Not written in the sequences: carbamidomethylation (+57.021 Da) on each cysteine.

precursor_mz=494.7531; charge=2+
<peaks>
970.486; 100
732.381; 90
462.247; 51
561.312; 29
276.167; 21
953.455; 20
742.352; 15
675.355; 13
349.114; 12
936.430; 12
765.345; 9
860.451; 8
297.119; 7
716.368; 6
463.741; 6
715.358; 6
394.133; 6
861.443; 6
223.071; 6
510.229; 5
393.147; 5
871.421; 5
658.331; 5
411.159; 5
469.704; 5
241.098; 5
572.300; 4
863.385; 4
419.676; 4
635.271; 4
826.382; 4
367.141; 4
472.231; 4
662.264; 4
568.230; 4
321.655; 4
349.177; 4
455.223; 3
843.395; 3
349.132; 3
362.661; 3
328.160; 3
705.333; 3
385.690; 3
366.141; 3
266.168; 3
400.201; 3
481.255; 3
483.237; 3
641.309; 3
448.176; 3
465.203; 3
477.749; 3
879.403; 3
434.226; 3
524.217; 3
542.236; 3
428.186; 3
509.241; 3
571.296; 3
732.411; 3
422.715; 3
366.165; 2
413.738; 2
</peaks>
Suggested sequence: QQGNVWTR (secure)
PTMs: none
Calculated mass: 987.4886 Da
Precursor error: +3.1 ppm
Measured neutral mass: 987.492 Da
Peak identities: y(6)+ (732.38), y(3)+ (462.25), y(4)+ (561.31), y(2)+ (276.17), y(5)+ (675.36), y(7)+ (860.45), b(3)-NH3+ (297.12), y(6)-NH3+ (715.36), b(5)-NH3+ (510.23), y(5)-NH3+ (658.33), b(4)-NH3+ (411.16), y(7)-NH3+ (843.40), internal-NVW (400.20), b(4)+ (428.19), b(5)-H2O+ (509.24)

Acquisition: Source species: Flavobacterium johnsoniae. Sample conditions: medium: CYE medium. enzyme=trypsin. Which instrument? timsTOF Pro.